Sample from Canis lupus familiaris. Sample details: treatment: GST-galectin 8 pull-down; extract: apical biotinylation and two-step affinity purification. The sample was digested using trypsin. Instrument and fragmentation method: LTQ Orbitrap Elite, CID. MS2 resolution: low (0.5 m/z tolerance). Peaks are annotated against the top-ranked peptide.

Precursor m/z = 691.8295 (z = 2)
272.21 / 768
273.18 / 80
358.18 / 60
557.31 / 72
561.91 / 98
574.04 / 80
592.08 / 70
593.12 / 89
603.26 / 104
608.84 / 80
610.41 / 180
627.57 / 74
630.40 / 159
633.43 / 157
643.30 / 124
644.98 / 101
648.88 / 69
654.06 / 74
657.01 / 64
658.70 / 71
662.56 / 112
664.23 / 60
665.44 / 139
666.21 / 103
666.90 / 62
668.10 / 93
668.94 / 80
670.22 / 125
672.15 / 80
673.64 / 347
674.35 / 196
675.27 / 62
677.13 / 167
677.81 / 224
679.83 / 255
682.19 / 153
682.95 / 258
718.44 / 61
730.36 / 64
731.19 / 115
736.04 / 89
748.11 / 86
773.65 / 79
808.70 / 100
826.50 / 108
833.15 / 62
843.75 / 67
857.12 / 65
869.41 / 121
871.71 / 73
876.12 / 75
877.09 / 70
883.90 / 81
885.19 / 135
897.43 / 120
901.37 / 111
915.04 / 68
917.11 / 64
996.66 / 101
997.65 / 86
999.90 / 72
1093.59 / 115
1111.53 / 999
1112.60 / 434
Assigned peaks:
b10: 1111.53
y2: 272.21
b10 13C: 1112.60
precursor-H2O^2: 682.95
b5: 610.41
a8: 869.41
b8: 897.43
b10-H2O: 1093.59
b7: 826.50
y5: 557.31
Suggested sequence: IEHTETDAVDPR (near certain, 99%)
Mods: none; Formula: C57H91N17O23; Calculated monoisotopic mass: 1381.6474 Da; Backbone bonds with an ion: 4 of 11; Protein's organism: Canis lupus